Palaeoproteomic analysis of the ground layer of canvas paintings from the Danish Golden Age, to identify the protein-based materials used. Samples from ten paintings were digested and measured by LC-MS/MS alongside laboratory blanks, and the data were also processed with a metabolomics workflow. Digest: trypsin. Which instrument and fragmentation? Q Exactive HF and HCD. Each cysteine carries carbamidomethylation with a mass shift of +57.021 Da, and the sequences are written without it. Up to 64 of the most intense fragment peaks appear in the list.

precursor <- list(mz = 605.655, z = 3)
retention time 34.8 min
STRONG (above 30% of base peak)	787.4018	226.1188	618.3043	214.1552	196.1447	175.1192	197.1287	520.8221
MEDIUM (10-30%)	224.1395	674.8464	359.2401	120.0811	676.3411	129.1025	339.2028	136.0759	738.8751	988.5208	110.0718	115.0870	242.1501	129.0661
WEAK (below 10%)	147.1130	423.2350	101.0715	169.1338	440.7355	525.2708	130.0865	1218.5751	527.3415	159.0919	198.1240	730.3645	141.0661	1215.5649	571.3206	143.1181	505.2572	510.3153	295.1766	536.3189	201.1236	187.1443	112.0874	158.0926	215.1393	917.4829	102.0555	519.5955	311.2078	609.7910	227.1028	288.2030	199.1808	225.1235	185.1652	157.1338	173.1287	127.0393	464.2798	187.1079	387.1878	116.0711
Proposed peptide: QLPQIPEQ(deam)SRYDAIR 98%
Mods: deamidation on Q8
Chemical formula: C79H127N23O26
Monoisotopic mass: 1813.9323 Da
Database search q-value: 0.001
Measured neutral mass: 1813.943 Da
Residues the ladder does not order: Q1-L2, P6-E7, S9-D12
Assigned peaks: 101.0715: a1, 102.0555: Imm-E, 112.0874: Imm-R-NH3, 136.0759: Imm-Y, 158.0926: y1-NH3, 175.1192: y1, 198.1240: internal PQ-CO, 214.1552: a2, 224.1395: b2-H2O, 225.1235: b2-NH3, 226.1188: internal PQ, 227.1028: internal PE, 242.1501: b2, 288.2030: y2, 311.2078: a3, 339.2028: b3, 359.2401: y3, 440.7355: y7²⁺, 505.2572: y8²⁺, 525.2708: y13³⁺, 609.7910: y10-NH3²⁺, 618.3043: y10²⁺, 674.8464: y11²⁺, 730.3645: y12-NH3²⁺, 738.8751: y12²⁺, 787.4018: y13²⁺, 1218.5751: y10-NH3